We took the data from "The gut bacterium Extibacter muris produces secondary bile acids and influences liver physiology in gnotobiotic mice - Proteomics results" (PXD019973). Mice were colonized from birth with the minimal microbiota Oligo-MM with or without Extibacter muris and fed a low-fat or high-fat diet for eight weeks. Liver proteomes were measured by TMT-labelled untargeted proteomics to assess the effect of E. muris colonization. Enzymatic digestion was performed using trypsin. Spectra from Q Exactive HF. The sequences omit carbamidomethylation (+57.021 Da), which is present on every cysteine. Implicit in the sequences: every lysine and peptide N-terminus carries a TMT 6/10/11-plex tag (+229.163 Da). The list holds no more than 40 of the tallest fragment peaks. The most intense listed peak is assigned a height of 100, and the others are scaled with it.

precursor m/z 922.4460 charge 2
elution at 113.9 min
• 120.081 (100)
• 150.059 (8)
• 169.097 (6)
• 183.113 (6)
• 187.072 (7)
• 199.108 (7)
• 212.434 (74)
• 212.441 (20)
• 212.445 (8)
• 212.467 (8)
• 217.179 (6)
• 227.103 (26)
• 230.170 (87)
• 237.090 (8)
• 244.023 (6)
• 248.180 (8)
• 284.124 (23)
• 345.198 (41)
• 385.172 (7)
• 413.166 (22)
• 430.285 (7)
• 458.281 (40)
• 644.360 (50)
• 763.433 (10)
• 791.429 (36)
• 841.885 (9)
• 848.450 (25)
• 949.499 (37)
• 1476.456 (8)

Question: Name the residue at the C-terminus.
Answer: M (methionine).

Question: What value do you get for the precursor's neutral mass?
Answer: Neutral mass = 2 × (m/z − 1.00728) = 1842.877 Da.

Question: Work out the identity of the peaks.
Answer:
| m/z | ion |
|---|---|
| 150.06 | y1 |
| 237.09 | y2 |
| 345.20 | b1 |
| 458.28 | b2 |
| 644.36 | b3 |
| 791.43 | b4 |
| 848.45 | b5 |
| 949.50 | b6 |
| 430.29 | a2 |
| 763.43 | a4 |
| 187.07 | EG internal |
| 199.11 | TP internal |
| 227.10 | PE internal |
| 284.12 | PEG internal |
| 385.17 | GTPE internal |
| 413.17 | PEGE internal |
| 120.08 | immonium F |
| 230.17 | whole tag |

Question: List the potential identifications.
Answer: DIWFGTPEGEFVSM (secure, 99%)

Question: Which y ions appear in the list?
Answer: y1 and y2.